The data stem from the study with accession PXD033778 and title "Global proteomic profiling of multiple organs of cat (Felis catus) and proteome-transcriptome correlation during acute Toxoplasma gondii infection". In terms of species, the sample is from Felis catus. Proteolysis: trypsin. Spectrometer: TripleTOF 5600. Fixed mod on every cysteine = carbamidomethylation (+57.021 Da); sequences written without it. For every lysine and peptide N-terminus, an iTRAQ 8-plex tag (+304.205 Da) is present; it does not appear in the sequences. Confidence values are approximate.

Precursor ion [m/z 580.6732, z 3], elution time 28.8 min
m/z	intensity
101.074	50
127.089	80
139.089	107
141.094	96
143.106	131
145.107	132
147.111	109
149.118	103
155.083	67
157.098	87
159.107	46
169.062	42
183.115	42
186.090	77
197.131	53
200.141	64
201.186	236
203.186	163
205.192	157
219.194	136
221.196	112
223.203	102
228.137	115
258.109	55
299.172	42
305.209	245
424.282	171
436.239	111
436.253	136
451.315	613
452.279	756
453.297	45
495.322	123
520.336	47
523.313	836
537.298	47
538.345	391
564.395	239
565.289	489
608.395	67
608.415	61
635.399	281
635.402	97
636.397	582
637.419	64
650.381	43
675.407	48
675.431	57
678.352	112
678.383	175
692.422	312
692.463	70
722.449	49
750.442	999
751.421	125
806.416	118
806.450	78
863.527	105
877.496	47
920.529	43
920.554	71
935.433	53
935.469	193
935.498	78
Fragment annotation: 299.172 is internal ALN | 305.209 is whole tag | 424.282 is a(1) | 451.315 is y(1) | 452.279 is b(1) | 495.322 is a(2) | 520.336 is y(2)-H2O | 523.313 is b(2) | 538.345 is y(2) | 608.415 is a(3) | 635.402 is y(3) | 636.397 is b(3) | 675.407 is y(4)-NH3 | 692.422 is y(4) | 722.449 is a(4) | 750.442 is b(4) | 863.527 is b(5) | 877.496 is y(6) | 920.554 is b(6)
Candidate: FALNLGQGPSK, 0.90
Modifications: only the fixed ones; Molecular formula: C65[13C]14H130N20[15N]2O21; Calculated mass: 1739.0191 Da; Error: -12.3 ppm; Intensity explained: 53%; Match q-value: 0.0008; Neutral mass: 1738.998 Da